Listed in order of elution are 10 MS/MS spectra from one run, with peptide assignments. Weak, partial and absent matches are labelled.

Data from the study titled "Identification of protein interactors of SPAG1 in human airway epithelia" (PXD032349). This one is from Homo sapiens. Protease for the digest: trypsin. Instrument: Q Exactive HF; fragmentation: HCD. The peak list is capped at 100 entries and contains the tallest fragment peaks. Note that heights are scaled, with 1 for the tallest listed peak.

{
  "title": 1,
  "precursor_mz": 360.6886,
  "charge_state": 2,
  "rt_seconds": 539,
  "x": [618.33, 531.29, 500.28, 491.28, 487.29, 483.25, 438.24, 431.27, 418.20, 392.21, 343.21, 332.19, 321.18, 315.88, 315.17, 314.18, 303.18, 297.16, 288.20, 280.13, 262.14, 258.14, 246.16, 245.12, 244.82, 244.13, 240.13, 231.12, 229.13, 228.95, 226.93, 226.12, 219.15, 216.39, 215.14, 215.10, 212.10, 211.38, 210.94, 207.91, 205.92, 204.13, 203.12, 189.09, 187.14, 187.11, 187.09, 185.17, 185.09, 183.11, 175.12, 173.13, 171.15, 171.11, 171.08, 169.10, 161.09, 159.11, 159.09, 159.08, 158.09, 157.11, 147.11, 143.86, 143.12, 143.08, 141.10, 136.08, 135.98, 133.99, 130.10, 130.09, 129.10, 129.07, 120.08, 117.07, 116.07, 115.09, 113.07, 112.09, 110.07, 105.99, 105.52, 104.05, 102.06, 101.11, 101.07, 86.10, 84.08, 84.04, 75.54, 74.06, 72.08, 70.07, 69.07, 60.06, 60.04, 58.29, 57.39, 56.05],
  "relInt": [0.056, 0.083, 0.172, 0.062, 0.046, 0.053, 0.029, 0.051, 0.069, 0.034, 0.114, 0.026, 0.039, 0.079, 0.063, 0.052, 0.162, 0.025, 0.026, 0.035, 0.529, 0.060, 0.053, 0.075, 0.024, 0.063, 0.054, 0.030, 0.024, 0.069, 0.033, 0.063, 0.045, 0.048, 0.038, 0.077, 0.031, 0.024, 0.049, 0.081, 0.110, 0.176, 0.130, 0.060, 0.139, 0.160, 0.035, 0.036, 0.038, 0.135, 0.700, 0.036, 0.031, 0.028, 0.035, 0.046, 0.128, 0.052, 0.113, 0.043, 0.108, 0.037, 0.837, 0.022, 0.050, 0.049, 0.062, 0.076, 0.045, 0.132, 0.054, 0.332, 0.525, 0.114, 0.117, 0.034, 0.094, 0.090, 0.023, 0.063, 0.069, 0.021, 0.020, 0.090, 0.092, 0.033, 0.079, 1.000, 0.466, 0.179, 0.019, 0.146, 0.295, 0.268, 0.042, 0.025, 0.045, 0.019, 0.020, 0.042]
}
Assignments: [(60.04, "immonium S"), (74.06, "a1"), (86.10, "immonium L/I"), (112.09, "immonium R-NH3"), (157.11, "y1-H2O"), (158.09, "y1-NH3"), (161.09, "a2"), (171.08, "b2-H2O"), (175.12, "y1"), (189.09, "b2"), (229.13, "y2-NH3"), (246.16, "y2"), (303.18, "y3"), (418.20, "y4"), (531.29, "y5")]
Proposed peptide: TSLDGAR picked at isotope +1
Assignment confidence: 95%

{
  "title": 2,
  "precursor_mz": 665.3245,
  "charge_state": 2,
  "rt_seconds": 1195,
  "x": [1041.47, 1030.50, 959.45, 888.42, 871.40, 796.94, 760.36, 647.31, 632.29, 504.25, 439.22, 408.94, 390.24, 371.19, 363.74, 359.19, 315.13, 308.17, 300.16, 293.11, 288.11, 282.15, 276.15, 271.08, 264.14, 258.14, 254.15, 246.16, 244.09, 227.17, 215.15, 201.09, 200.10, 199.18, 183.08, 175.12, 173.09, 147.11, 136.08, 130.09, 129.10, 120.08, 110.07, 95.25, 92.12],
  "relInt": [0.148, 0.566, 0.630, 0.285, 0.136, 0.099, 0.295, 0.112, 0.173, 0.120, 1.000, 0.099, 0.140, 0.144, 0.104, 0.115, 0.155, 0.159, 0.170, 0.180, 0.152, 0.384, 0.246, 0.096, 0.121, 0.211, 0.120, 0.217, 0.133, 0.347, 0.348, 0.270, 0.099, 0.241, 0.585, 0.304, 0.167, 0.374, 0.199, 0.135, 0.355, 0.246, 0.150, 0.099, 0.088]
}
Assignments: [(173.09, "a2"), (175.12, "y1"), (183.08, "b2-H2O"), (200.10, "int AQ"), (201.09, "b2"), (246.16, "y2"), (258.14, "int SVA"), (282.15, "b3-H2O"), (300.16, "b3"), (371.19, "b4"), (504.25, "y4"), (632.29, "y5"), (760.36, "y6"), (871.40, "y7-NH3"), (888.42, "y7"), (959.45, "y8"), (1030.50, "y9")]
Proposed peptide: (+42.01)-ASVAAQQQEEAR
Assignment confidence: 85%

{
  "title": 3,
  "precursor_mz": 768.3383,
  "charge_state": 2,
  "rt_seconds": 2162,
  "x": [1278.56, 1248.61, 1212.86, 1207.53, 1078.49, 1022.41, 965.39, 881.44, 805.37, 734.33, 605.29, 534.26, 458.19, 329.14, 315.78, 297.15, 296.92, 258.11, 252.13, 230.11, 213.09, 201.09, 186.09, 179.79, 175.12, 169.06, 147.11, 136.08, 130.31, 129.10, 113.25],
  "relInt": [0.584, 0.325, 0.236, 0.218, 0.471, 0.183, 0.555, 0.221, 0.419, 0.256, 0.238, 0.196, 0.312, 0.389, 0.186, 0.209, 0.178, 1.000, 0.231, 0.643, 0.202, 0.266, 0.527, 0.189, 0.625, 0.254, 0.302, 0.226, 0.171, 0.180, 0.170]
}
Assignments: [(175.12, "y1"), (201.09, "int EA"), (230.11, "a2"), (258.11, "b2"), (329.14, "b3"), (458.19, "b4"), (534.26, "y4"), (605.29, "y5"), (734.33, "y6"), (805.37, "y7"), (965.39, "y8"), (1078.49, "y9"), (1207.53, "y10"), (1278.56, "y11")]
Proposed peptide: (+57.02)-AEAELC(+57.02)AEAEETR
Assignment confidence: 45%
Runners-up: AE(+57.02)AELC(+57.02)AEAEETR [25%]
The peaks do not settle the modification site.

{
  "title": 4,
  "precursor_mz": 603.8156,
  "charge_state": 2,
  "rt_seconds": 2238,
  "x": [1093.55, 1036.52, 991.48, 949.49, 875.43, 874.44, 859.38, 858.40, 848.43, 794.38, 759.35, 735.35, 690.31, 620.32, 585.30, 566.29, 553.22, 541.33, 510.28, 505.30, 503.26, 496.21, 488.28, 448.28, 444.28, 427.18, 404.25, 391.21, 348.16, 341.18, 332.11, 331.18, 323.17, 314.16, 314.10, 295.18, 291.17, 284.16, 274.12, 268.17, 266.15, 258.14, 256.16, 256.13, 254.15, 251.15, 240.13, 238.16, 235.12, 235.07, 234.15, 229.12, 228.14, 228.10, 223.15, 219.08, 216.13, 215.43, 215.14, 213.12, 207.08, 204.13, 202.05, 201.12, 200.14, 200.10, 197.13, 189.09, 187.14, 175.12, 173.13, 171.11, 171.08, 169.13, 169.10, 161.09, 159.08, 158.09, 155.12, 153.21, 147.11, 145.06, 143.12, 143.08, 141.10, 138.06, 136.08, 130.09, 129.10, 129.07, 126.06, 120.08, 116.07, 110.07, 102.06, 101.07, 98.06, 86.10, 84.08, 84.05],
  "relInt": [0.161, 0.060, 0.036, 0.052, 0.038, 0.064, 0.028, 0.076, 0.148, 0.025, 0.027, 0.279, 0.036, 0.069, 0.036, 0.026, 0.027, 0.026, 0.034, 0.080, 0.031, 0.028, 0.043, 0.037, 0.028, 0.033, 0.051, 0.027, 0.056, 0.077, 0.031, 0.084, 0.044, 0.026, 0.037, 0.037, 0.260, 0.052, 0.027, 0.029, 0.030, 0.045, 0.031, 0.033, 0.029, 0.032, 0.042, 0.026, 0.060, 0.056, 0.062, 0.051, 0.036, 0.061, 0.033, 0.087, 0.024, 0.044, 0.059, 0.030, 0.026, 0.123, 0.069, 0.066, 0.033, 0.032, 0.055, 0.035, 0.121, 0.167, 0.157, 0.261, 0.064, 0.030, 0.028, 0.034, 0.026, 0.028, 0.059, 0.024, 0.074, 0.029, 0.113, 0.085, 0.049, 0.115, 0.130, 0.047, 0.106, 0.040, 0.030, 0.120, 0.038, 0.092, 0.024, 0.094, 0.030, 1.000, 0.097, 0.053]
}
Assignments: [(84.08, "immonium K-NH3"), (86.10, "immonium L/I"), (129.10, "y1-H2O"), (130.09, "y1-NH3"), (143.12, "a2"), (147.11, "y1"), (171.11, "b2"), (216.13, "y2-H2O"), (234.15, "y2"), (240.13, "b3-H2O"), (258.14, "b3"), (341.18, "b4-H2O"), (448.28, "y4"), (620.32, "y5"), (735.35, "y6"), (759.35, "b7"), (848.43, "y7"), (949.49, "y8"), (1036.52, "y9"), (1093.55, "y10")]
Proposed peptide: IGSTIDD(+57.02)TISK
Assignment confidence: 55%

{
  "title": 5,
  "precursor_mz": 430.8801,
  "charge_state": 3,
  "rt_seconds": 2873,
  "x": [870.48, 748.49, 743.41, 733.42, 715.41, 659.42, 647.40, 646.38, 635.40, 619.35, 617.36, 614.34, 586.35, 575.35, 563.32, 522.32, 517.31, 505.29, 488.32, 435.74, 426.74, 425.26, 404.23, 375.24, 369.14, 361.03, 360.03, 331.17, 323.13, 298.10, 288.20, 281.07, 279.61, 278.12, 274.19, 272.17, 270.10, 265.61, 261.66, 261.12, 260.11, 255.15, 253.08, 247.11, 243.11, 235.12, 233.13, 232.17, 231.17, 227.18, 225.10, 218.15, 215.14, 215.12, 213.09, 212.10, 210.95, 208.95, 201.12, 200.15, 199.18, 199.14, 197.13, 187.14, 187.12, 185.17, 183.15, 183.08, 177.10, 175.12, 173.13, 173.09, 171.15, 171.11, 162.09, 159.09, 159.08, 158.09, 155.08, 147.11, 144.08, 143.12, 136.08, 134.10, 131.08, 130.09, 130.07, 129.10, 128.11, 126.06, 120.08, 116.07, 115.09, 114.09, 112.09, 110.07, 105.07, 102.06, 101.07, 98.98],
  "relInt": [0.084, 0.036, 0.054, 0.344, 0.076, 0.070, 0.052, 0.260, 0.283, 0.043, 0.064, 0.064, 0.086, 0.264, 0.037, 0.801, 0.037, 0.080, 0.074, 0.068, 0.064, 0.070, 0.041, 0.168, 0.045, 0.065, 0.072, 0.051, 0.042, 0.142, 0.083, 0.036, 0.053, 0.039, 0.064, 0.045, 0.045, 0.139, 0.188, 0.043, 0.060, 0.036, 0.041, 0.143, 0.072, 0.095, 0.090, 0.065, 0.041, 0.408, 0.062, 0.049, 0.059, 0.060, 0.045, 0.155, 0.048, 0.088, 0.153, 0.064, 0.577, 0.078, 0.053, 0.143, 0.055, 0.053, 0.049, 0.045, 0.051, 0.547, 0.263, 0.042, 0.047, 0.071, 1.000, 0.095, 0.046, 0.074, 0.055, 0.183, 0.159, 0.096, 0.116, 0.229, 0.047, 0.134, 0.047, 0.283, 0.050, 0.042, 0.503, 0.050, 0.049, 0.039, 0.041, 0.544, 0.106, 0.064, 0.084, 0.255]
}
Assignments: [(110.07, "immonium H"), (112.09, "immonium R-NH3"), (120.08, "immonium F"), (158.09, "y1-NH3"), (162.09, "a1"), (175.12, "y1"), (233.13, "a2"), (243.11, "b2-H2O"), (261.12, "b2"), (274.19, "y2"), (279.61, "b4++"), (323.13, "b5++"), (369.14, "int AC(+57.02)H"), (375.24, "y3"), (426.74, "y8-H2O++"), (435.74, "y8++"), (488.32, "y4"), (575.35, "y5"), (646.38, "y6"), (715.41, "y7-H2O"), (733.42, "y7"), (870.48, "y8")]
Proposed peptide: (+42.01)-FAC(+57.02)HSASLTVR
Assignment confidence: 80%

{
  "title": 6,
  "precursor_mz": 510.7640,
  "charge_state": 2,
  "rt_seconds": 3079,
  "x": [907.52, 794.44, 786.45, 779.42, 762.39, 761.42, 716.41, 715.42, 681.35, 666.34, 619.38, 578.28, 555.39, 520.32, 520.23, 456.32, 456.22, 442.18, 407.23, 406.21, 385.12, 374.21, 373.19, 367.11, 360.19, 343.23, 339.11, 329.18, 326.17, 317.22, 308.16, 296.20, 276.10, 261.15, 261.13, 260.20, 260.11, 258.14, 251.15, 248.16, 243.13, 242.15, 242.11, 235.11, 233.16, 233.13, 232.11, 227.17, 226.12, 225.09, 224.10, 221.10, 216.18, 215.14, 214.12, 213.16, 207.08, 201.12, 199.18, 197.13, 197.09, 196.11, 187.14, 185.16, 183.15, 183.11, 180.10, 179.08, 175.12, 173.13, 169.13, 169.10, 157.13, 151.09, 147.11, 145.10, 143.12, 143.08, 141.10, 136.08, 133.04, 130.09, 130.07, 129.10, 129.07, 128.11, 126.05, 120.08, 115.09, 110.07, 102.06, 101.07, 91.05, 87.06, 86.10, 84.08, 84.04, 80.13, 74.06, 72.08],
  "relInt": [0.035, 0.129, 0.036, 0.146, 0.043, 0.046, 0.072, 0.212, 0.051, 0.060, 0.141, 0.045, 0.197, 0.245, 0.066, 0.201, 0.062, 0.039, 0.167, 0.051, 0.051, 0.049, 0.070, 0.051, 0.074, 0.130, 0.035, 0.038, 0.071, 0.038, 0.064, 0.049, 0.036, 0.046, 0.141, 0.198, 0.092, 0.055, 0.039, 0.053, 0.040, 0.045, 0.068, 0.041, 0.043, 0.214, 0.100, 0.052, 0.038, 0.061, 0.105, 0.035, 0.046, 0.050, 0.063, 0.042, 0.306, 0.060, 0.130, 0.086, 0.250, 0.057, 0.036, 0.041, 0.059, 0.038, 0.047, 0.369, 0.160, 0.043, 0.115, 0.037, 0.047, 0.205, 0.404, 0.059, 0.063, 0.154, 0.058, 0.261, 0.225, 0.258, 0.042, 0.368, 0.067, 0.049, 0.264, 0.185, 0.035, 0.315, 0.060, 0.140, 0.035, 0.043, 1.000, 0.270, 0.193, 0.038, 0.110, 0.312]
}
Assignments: [(72.08, "immonium V"), (84.04, "immonium Q-NH3"), (84.08, "immonium K-NH3"), (86.10, "immonium L/I"), (101.07, "immonium Q"), (129.10, "y1-H2O"), (130.09, "y1-NH3"), (133.04, "immonium C(cam)"), (143.08, "a1"), (147.11, "y1"), (214.12, "a2"), (224.10, "b2-H2O"), (225.09, "b2-NH3"), (242.11, "b2"), (260.20, "y2"), (343.23, "y3-CH4SO"), (360.19, "int VLM(+15.99)"), (373.19, "int C(+57.02)VL"), (374.21, "int LM(+15.99)I"), (385.12, "b3-NH3"), (407.23, "y3"), (456.32, "y4-CH4SO"), (520.23, "int C(+57.02)VLM(+15.99)"), (520.32, "y4"), (555.39, "y5-CH4SO"), (619.38, "y5"), (715.42, "y6-CH4SO"), (762.39, "y6-NH3"), (779.42, "y6"), (786.45, "y7-CH4SO")]
Proposed peptide: (+42.01)-QAC(+57.02)VLM(+15.99)IK
Assignment confidence: 60%

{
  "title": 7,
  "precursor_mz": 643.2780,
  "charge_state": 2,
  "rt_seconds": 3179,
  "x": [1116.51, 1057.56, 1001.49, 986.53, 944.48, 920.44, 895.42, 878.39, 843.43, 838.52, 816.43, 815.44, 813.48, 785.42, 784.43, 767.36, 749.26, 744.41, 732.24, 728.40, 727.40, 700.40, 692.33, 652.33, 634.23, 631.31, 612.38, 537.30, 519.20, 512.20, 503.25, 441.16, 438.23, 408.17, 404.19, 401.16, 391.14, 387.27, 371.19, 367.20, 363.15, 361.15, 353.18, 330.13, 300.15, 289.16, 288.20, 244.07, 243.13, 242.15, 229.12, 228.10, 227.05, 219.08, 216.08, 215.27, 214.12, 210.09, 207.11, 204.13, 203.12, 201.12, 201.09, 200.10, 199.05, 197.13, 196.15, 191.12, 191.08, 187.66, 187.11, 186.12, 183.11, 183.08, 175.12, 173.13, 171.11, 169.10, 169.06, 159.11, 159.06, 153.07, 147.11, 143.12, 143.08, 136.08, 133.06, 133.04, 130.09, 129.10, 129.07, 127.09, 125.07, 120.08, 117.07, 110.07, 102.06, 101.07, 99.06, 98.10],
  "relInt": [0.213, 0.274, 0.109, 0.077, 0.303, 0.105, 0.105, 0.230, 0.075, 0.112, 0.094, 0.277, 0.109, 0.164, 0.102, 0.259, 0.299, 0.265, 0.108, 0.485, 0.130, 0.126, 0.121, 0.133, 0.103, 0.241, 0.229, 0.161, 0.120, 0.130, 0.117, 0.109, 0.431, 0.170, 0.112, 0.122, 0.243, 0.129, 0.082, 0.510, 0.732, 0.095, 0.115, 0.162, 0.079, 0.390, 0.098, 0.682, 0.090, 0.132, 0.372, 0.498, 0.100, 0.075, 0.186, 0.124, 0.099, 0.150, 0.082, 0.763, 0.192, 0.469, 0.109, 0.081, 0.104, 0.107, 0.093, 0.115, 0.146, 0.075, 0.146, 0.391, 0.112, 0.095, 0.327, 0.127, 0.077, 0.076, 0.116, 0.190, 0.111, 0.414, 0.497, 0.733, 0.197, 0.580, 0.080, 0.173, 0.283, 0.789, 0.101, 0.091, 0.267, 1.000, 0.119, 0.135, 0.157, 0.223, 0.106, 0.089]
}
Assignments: [(101.07, "immonium Q"), (120.08, "immonium F"), (129.10, "y1-H2O"), (130.09, "y1-NH3"), (133.04, "immonium C(cam)"), (136.08, "immonium Y"), (147.11, "y1"), (159.06, "a1"), (186.12, "y2-H2O"), (187.11, "y2-NH3"), (204.13, "y2"), (216.08, "a2"), (244.07, "b2"), (330.13, "int DDV"), (363.15, "a3"), (367.20, "y3"), (391.14, "b3"), (438.23, "y4"), (519.20, "b4"), (537.30, "y5"), (634.23, "b5"), (652.33, "y6"), (749.26, "b6"), (767.36, "y7"), (878.39, "y8-NH3"), (895.42, "y8")]
Proposed peptide: (+26.02)-C(+57.02)GFQDDVAYGK
Assignment confidence: 90%

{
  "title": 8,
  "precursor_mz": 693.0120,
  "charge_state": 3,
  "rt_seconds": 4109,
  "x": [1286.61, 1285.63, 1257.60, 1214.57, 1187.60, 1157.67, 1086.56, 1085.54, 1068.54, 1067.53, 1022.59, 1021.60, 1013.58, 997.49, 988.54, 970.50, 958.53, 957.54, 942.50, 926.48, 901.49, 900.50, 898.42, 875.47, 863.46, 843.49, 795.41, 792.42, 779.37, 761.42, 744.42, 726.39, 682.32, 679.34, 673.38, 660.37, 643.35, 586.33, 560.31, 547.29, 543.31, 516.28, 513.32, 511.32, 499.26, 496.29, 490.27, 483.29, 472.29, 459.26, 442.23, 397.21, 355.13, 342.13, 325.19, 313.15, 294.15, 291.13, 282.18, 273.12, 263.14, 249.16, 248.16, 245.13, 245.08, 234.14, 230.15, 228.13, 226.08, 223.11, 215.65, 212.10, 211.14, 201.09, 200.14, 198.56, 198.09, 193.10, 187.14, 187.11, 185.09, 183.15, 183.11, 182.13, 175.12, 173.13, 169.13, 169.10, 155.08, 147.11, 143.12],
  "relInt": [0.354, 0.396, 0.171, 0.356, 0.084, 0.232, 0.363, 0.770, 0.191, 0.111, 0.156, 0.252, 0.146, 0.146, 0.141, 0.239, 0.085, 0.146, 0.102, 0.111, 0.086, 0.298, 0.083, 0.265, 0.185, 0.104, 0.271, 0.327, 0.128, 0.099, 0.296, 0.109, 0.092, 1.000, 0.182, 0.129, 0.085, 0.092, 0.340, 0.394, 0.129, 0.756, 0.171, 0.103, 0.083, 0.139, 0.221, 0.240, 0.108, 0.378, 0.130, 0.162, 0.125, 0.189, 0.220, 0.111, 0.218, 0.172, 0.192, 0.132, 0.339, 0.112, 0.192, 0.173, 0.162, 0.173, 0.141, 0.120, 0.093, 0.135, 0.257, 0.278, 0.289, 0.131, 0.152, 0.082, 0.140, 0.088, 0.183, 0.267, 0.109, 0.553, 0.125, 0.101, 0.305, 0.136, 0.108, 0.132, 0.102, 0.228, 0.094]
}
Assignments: [(147.11, "y1"), (230.15, "y2-H2O"), (248.16, "y2"), (263.14, "a2"), (273.12, "b2-H2O"), (291.13, "b2"), (313.15, "int PNT"), (342.13, "int PED"), (442.23, "y4-NH3"), (459.26, "y4"), (516.28, "y5"), (679.34, "y6"), (726.39, "b6-H2O"), (792.42, "y7"), (863.46, "y8"), (942.50, "a8"), (970.50, "b8"), (1067.53, "b9-H2O"), (1085.54, "b9"), (1214.57, "b10")]
Proposed peptide: (+42.01)-TFLRPSPEDEAIYGPNTK
Assignment confidence: 85%

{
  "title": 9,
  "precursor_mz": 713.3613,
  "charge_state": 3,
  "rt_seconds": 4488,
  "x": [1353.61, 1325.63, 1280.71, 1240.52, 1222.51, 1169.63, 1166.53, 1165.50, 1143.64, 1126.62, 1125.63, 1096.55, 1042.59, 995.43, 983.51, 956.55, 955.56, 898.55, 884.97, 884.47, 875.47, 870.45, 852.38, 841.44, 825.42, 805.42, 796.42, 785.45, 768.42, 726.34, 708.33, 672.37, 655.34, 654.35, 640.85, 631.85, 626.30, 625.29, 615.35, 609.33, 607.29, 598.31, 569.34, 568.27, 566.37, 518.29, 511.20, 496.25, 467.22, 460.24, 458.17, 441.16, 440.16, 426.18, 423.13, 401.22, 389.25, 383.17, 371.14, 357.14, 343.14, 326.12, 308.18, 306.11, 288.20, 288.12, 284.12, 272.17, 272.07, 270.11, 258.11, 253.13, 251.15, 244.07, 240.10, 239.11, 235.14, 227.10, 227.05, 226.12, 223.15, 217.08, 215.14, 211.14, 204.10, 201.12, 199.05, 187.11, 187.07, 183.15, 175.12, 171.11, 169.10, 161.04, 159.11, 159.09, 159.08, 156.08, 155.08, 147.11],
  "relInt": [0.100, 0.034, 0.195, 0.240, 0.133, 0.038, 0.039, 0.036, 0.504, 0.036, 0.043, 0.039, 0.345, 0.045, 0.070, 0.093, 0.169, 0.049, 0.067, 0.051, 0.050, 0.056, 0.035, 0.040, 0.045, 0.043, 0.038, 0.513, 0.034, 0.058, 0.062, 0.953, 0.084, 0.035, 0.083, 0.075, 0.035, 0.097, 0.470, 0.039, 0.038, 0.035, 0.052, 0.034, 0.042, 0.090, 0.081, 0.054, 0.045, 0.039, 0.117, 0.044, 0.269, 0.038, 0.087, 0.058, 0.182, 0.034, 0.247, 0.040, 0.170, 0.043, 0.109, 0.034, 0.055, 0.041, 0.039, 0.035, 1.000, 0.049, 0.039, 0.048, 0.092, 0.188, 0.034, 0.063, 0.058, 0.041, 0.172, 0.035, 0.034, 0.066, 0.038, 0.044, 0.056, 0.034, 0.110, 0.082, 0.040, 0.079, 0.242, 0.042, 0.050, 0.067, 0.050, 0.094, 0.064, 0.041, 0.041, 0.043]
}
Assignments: [(155.08, "int GP"), (159.08, "int SA"), (159.11, "int VS-CO"), (169.10, "int VS-H2O"), (171.11, "int GI"), (175.12, "y1"), (187.11, "int VS"), (215.14, "int TL"), (217.08, "int SE"), (223.15, "int LH-CO"), (227.10, "int PE"), (239.11, "int HT"), (244.07, "a2"), (251.15, "int LH"), (270.11, "int ASE-H2O"), (272.07, "b2"), (284.12, "int GPE"), (288.12, "int ASE"), (288.20, "y2"), (308.18, "y5++"), (343.14, "a3"), (371.14, "b3"), (383.17, "int HTSG"), (389.25, "y3"), (440.16, "b4-H2O"), (458.17, "b4"), (467.22, "int SELH"), (511.20, "b5-H2O"), (518.29, "y4"), (598.31, "y5-NH3"), (615.35, "y5"), (631.85, "y12-H2O++"), (640.85, "y12++"), (654.35, "y6-H2O"), (655.34, "y6-NH3"), (672.37, "y6"), (768.42, "y7-NH3"), (785.45, "y7"), (796.42, "y15-H2O++"), (805.42, "y15++"), (875.47, "y17-H2O++"), (884.47, "y17++"), (884.97, "y17++ isotope"), (955.56, "y9"), (995.43, "b9"), (1042.59, "y10"), (1125.63, "y11-H2O"), (1126.62, "y11-NH3"), (1143.64, "y11"), (1165.50, "b11-H2O"), (1222.51, "b12-H2O"), (1240.52, "b12"), (1280.71, "y12"), (1353.61, "b13")]
Proposed peptide: C(+57.02)Q(-17.03)VSASELHTSGILGPETLR
Assignment confidence: 40%

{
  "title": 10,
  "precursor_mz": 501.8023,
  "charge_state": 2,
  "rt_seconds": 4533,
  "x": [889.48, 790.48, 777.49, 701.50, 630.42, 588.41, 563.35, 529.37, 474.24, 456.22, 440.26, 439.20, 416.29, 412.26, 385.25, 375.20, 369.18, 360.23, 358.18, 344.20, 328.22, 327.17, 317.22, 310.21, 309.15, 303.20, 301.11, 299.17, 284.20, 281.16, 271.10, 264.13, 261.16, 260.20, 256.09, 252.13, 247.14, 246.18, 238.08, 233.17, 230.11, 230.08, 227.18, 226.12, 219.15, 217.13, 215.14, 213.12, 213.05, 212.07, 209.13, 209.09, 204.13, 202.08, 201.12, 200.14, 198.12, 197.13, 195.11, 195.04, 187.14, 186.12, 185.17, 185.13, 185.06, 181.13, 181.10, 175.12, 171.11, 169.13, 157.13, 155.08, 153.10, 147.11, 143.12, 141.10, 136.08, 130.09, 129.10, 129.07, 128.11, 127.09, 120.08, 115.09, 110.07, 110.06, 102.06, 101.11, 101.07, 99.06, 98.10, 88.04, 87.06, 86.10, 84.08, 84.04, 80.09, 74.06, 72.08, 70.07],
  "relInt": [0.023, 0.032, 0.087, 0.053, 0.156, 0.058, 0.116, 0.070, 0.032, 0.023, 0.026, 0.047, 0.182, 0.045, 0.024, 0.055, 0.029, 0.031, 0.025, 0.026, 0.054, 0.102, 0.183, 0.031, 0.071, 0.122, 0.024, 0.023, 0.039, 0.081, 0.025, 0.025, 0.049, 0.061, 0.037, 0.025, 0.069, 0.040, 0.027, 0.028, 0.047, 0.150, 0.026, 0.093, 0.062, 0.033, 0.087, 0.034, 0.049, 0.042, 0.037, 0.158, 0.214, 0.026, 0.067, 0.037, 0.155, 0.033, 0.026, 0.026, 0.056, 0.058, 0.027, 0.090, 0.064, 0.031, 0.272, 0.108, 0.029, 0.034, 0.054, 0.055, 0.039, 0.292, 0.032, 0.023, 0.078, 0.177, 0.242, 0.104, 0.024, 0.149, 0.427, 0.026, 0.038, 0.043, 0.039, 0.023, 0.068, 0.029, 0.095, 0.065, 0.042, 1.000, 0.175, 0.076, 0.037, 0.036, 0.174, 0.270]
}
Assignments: [(72.08, "immonium V"), (74.06, "immonium T"), (84.04, "immonium Q-NH3"), (84.08, "immonium K-NH3"), (86.10, "immonium L/I"), (101.07, "immonium Q"), (101.11, "immonium K"), (120.08, "immonium F"), (127.09, "a1"), (129.10, "y1-H2O"), (130.09, "y1-NH3"), (143.12, "int LG-CO"), (147.11, "y1"), (155.08, "b1"), (171.11, "int LG"), (187.14, "int TL-CO"), (197.13, "int TL-H2O"), (198.12, "a2"), (209.09, "b2-NH3"), (215.14, "int TL"), (226.12, "b2"), (227.18, "int LL"), (246.18, "y2"), (284.20, "int LLG"), (303.20, "y3"), (310.21, "int TLL-H2O"), (328.22, "int TLL"), (385.25, "int TLLG"), (416.29, "y4"), (456.22, "b4-H2O"), (474.24, "b4"), (529.37, "y5"), (630.42, "y6"), (777.49, "y7")]
Proposed peptide: (+26.02)-QAFTLLGVK
Assignment confidence: 90%